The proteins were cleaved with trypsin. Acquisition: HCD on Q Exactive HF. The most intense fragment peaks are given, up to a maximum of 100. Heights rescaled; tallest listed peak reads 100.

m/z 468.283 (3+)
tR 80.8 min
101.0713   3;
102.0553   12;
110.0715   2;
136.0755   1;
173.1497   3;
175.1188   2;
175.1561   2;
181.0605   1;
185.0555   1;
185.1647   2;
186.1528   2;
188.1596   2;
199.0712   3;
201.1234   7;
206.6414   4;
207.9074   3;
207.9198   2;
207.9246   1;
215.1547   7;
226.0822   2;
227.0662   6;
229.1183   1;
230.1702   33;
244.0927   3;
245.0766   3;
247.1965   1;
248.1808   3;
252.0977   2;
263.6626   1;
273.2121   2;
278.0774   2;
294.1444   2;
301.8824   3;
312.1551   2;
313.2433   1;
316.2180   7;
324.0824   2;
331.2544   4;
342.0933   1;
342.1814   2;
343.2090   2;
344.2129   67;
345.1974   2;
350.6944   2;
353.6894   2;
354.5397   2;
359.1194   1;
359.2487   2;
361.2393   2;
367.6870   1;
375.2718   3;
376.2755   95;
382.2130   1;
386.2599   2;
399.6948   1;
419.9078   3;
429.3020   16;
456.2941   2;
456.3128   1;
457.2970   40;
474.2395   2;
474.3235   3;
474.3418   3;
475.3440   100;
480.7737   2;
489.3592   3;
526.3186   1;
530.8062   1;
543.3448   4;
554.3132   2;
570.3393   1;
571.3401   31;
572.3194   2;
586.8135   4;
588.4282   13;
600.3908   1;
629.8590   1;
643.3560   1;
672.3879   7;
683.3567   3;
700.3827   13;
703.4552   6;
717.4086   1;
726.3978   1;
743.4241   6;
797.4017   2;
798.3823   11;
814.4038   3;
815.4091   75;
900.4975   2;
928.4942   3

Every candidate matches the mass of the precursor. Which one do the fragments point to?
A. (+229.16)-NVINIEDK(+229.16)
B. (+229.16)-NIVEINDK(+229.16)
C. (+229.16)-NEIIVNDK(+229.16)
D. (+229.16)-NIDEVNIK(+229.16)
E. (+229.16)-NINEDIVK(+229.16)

Which one? E, (+229.16)-NINEDIVK(+229.16). The b and y ions that match come to 3 for A, 3 for B, 2 for C, 5 for D and 10 for E.

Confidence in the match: 99%
Explained peaks:
mz,ion
102.0553,immonium E
201.1234,int. DI-CO
226.0822,int. NE-H2O
227.0662,int. ED-H2O
229.1183,int. DI
230.1702,intact tag
244.0927,int. NE
245.0766,int. ED
316.2180,a1
344.2129,b1
359.1194,int. NED
359.2487,y1-NH3
376.2755,y1
429.3020,a2
457.2970,b2
475.3440,y2
543.3448,a3
554.3132,b3-NH3
571.3401,b3
588.4282,y3
672.3879,a4
683.3567,b4-NH3
700.3827,b4
703.4552,y4
797.4017,b5-H2O
798.3823,b5-NH3
815.4091,b5
900.4975,a6
928.4942,b6